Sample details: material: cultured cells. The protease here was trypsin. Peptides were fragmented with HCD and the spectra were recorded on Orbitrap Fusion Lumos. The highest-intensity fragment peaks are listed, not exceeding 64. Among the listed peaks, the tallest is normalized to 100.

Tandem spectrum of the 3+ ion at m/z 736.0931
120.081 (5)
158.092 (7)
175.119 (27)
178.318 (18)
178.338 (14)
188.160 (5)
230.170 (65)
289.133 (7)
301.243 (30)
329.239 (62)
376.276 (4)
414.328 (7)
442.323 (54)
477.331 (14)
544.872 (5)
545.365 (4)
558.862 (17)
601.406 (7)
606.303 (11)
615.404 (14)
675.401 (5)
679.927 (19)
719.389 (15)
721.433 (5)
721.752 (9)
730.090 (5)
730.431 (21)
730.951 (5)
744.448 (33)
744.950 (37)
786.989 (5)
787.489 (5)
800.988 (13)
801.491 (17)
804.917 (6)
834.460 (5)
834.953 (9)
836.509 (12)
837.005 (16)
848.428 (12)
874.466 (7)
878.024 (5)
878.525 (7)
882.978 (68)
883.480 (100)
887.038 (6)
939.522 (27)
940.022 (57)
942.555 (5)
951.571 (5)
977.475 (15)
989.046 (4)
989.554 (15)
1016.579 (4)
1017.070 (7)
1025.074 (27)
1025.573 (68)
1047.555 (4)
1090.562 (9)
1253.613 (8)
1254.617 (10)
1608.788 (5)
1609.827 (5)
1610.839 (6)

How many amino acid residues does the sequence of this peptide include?
Number of residues: 15.

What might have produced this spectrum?
(+229.16)-VLPGK(+229.16)YLEEIATQMR 0.99

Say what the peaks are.
158.09: y1-17, 175.12: y1, 230.17: intact tag, 289.13: y2-17, 301.24: a1, 329.24: b1, 414.33: a2, 442.32: b2, 477.33: b5^2, 558.86: b6^2, 606.30: y5, 615.40: b7^2, 675.40: internal PGK(+229.16)Y, 679.93: b8^2, 719.39: y6, 730.09: precursor-18^3, 744.45: b9^2, 744.95: b9^2 13C, 800.99: b10^2, 801.49: b10^2 13C, 834.46: y12^2, 836.51: b11^2, 837.01: b11^2 13C, 848.43: y7, 874.47: y13-17^2, 878.02: b12-18^2, 878.53: b12-17^2, 882.98: y13^2, 883.48: y13^2 13C, 887.04: b12^2, 939.52: y14^2, 940.02: y14^2 13C, 942.56: b13-17^2, 977.48: y8, 1016.58: b14^2, 1090.56: y9, 1253.61: y10, 1254.62: y10 13C